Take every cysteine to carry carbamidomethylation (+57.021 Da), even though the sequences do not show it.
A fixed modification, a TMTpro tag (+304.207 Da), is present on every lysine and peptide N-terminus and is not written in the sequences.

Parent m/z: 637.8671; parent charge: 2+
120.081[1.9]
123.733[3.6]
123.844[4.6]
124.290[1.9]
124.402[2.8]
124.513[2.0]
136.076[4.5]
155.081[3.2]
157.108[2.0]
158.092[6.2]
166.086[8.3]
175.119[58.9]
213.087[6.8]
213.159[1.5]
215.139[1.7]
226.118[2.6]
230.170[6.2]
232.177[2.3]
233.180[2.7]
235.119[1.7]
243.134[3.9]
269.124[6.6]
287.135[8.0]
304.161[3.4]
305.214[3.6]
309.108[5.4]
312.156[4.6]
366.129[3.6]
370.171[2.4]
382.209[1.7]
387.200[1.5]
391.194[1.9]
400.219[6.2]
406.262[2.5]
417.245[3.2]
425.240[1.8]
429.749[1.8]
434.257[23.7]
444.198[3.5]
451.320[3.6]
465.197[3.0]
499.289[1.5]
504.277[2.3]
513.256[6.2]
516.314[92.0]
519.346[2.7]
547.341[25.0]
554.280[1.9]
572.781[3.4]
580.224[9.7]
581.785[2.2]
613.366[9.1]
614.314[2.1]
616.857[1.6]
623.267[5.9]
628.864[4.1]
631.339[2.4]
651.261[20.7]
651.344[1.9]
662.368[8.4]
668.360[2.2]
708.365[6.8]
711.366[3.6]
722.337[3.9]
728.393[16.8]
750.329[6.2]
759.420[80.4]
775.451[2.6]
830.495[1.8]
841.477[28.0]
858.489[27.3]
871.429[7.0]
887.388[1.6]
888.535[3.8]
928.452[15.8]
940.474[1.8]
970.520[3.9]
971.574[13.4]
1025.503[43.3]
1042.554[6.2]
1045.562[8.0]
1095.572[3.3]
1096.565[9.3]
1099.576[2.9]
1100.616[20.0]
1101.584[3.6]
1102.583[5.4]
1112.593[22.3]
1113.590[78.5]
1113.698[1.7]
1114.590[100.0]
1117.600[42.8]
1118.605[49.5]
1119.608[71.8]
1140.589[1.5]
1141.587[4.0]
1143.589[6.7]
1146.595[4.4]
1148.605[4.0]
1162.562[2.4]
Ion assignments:
ion	m/z
y(1)-H2O	157.108
y(1)-NH3	158.092
y(1)	175.119
y(2)-NH3	287.135
y(2)	304.161
intact tag	305.214
internal PDV	312.156
y(3)-NH3	400.219
a(1)	406.262
y(3)	417.245
internal LPDV	425.240
b(1)	434.257
y(4)-NH3	499.289
y(4)	516.314
a(2)	519.346
b(2)	547.341
internal PDVLE	554.280
y(5)-NH3	614.314
p-H2O²⁺	628.864
y(5)	631.339
y(6)-NH3	711.366
y(6)	728.393
b(4)	759.420
a(5)	830.495
y(7)	841.477
b(5)	858.489
b(6)	971.574
b(7)	1100.616
Putative peptide: ELPDVLER, probability 99%
Error: -0.5 ppm
Explained intensity: 39%
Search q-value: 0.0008
Protein: Prolyl endopeptidase (Prep, Q9QUR6)
Position in protein: 163-170
Taxon: Mus musculus
Observed mass: 1273.720 Da
Order not shown by the fragments: none

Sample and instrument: Taxonomy: Mus musculus. Conditions of this sample: extract: streptavidin-enriched biotinylated proteins; fraction: fraction 2. Enzyme: trypsin. Fragmentation type: HCD.